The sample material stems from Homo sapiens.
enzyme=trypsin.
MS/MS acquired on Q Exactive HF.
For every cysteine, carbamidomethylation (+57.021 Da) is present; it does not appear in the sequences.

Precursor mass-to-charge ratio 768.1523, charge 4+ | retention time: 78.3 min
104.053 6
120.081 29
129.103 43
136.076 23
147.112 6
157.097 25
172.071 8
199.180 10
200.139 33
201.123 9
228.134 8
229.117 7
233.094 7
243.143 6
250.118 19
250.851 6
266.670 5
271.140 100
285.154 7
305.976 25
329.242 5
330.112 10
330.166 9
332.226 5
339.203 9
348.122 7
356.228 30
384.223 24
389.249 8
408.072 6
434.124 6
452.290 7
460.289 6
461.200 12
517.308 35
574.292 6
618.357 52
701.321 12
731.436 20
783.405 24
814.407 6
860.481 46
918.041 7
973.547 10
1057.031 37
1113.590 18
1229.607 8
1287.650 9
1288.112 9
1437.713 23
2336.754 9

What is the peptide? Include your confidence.
VGNIIDTMITDAFLKADDYIEITGAGGKK
Certainty: 99%
Alternatives: none found

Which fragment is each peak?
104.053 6 M immonium
120.081 29 F immonium
129.103 43 a2
136.076 23 Y immonium
147.112 6 y1
157.097 25 b2
172.071 8 internal GN
199.180 10 none
200.139 33 internal KA
201.123 9 internal ID-CO
228.134 8 internal NI
229.117 7 internal ID
233.094 7 internal TM
243.143 6 a3
250.118 19 none
250.851 6 none
266.670 5 none
271.140 100 b3
285.154 7 internal GNI
305.976 25 none
329.242 5 none
330.112 10 internal DTM-H2O
330.166 9 internal IDT
332.226 5 y3
339.203 9 none
348.122 7 internal DTM
356.228 30 a4
384.223 24 b4
389.249 8 y4
408.072 6 none
434.124 6 none
452.290 7 none
460.289 6 y5
461.200 12 none
517.308 35 y6
574.292 6 none
618.357 52 y7
701.321 12 none
731.436 20 y8
783.405 24 y15^2
814.407 6 none
860.481 46 y9
918.041 7 none
973.547 10 none
1057.031 37 y20^2
1113.590 18 y21^2
1229.607 8 y23^2
1287.650 9 none
1288.112 9 none
1437.713 23 y14
2336.754 9 none

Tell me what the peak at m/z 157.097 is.
The peak at m/z 157.097 comes from b2, that is, the first 2 residues (VG), charge 1+.

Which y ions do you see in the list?
y1, y3, y4, y5, y6, y7, y8, y9, y14, y15, y20, y21 and y23.

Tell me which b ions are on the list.
b2, b3 and b4.